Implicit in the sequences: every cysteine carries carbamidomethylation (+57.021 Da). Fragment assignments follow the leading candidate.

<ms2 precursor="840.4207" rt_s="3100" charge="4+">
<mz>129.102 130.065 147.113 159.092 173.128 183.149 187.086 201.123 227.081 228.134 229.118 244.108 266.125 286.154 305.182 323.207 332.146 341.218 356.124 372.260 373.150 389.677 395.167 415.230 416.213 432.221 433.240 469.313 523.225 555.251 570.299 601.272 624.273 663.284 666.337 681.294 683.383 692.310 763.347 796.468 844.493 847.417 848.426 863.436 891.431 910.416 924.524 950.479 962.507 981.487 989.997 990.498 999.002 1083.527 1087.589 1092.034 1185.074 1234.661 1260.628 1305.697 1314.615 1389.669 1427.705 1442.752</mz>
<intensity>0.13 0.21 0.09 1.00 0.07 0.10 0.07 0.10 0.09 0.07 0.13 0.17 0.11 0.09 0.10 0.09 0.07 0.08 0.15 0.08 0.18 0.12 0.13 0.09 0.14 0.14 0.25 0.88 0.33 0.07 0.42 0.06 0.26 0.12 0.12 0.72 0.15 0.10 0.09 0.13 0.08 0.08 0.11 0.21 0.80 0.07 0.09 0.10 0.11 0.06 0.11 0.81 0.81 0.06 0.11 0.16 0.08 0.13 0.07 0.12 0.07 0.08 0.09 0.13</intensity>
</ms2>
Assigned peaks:
  147.113 y1 +K
  305.182 y3 +GT
  433.240 y4 +Q
  570.299 y5 +H
  683.383 y6 +I
  796.468 y7 +L
  924.524 y8 +Q
  1087.589 y9 +Y
  1234.661 y10 +F
  1305.697 y11 +A
  1442.752 y12 +H
  950.479 y17 2+
  999.002 y18 2+ +P
  666.337 y18 3+
  1092.034 y20 2+ +GE
  1185.074 y21 2+ +W
  395.167 b3 +[Carbamyl]-VDH
  523.225 b4 +Q
  624.273 b5 +T
  681.294 b6 +G
  389.677 b7 2+ +P
  891.431 b8 +I
  990.498 b9 +V
  129.102 y1-H2O
  415.230 y4-H2O
  416.213 y4-NH3
  989.997 y18-H2O 2+
  1083.527 y20-NH3 2+
  663.284 b6-H2O
  332.146 b6-H2O 2+
  863.436 a8
  962.507 a9
  244.108 internal WG
  266.125 internal HQ
  286.154 internal VW
  373.150 internal WGE
  555.251 internal PGTNGQ
  159.092 Imm-W
Possible identities:
1. [Carbamyl]-VDHQTGPIVWGEPGTNGQHAFYQLIHQGTK, probability 0.99
Share of listed intensity explained: 73%
Protein match: Glucose-6-phosphate isomerase (GPI, P06744)
Residues: 371-400
Species: Homo sapiens
Order not shown by the fragments: V1-H3, G11-E12, G14-Q18, G28-T29

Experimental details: Sample source (organism): Homo sapiens. Sample details: clinical group: histologically normal; time: fetal; material: heart; extract: basic reversed-phase peptide fractionation; method: basic reversed-phase fractionation, LTQ Orbitrap Elite; fraction: 21. Proteins were proteolysed with trypsin. Frag. method: HCD.